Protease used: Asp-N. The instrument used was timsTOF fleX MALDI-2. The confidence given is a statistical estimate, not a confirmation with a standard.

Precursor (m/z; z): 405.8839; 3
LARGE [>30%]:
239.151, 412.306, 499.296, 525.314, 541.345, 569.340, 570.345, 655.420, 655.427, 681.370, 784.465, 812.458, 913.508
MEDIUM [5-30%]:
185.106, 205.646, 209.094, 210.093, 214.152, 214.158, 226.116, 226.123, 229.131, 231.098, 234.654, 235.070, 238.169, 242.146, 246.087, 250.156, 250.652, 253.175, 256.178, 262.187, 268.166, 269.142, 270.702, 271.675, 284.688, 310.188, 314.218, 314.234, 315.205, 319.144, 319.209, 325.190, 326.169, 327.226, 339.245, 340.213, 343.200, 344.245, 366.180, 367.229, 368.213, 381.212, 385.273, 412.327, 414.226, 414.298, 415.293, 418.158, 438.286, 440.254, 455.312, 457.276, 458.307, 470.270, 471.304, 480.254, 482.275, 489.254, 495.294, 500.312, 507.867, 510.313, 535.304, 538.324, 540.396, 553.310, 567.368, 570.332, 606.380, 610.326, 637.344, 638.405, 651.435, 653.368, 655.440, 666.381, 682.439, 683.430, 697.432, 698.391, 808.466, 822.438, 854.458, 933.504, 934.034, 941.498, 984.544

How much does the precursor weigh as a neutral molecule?
In daltons, 1214.630, from (m/z − 1.00728) × 3.

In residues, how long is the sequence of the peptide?
11 residues long.

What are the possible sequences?
DKVRALEEANA, very likely, 95%

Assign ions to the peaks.
812.46 (b7), 913.51 (a8), 499.30 (b4), 784.47 (a7), 655.42 (a6), 325.19 (b3-H2O), 941.50 (b8), 570.33 (b5), 683.43 (b6), 226.12 (b2-H2O), 553.31 (b5-NH3), 250.16 (b4^2+), 482.28 (b4-NH3), 471.30 (a4), 666.38 (b6-NH3), 326.17 (b3-NH3), 315.21 (a3), 343.20 (b3)

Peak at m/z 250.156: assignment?
You are looking at b4^2+ at m/z 250.156, which corresponds to the first 4 residues (DKVR), charge 2+.

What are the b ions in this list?
b3, b4, b5, b6, b7 and b8.

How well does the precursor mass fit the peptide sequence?
The deviation from the calculated m/z of 405.8824 is +3.6 ppm.